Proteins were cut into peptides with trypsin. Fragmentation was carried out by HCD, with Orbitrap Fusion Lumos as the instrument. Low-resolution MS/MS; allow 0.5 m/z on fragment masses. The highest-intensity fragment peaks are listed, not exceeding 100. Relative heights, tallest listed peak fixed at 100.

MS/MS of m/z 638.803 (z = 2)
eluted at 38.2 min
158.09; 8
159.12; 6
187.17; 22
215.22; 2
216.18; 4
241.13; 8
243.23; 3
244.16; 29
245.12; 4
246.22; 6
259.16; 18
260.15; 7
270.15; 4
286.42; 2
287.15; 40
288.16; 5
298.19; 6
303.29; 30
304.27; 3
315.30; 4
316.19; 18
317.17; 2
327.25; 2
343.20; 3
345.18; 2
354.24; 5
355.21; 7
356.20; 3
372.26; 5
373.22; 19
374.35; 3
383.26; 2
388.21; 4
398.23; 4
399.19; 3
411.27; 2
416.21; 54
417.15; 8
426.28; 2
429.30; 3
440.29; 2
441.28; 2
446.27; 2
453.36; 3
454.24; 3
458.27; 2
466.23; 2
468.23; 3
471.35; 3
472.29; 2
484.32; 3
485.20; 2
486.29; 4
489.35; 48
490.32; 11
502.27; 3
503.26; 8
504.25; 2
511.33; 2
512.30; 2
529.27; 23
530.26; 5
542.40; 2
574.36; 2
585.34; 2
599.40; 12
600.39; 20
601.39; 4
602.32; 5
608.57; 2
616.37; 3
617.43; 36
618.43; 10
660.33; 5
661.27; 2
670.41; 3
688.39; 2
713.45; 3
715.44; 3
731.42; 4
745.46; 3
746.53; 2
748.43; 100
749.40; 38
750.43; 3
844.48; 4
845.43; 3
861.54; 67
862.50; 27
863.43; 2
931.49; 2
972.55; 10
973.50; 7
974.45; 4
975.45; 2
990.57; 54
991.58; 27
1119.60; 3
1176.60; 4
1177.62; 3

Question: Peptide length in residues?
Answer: The peptide is 11 residues long.

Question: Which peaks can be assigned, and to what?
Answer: 246.22 (y2), 303.29 (y3), 489.35 (y4), 617.43 (y5), 748.43 (y6), 861.54 (y7), 990.57 (y8), 1119.60 (y9), 1176.60 (y10), 158.09 (b2), 287.15 (b3), 416.21 (b4), 529.27 (b5), 660.33 (b6), 471.35 (y4-H2O), 599.40 (y5-H2O), 600.39 (y5-NH3), 731.42 (y6-NH3), 844.48 (y7-NH3), 972.55 (y8-H2O), 398.23 (b4-H2O), 511.33 (b5-H2O), 259.16 (a3), 388.21 (a4), 417.15 (b4 isotope), 490.32 (y4 isotope), 530.26 (b5 isotope), 601.39 (y5-NH3 isotope), 618.43 (y5 isotope), 661.27 (b6 isotope), 749.40 (y6 isotope), 845.43 (y7-NH3 isotope), 862.50 (y7 isotope), 991.58 (y8 isotope), 1177.62 (y10 isotope)

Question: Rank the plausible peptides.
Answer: {"[Carbamyl]-GGEELMQWGVK": "good, 90%"}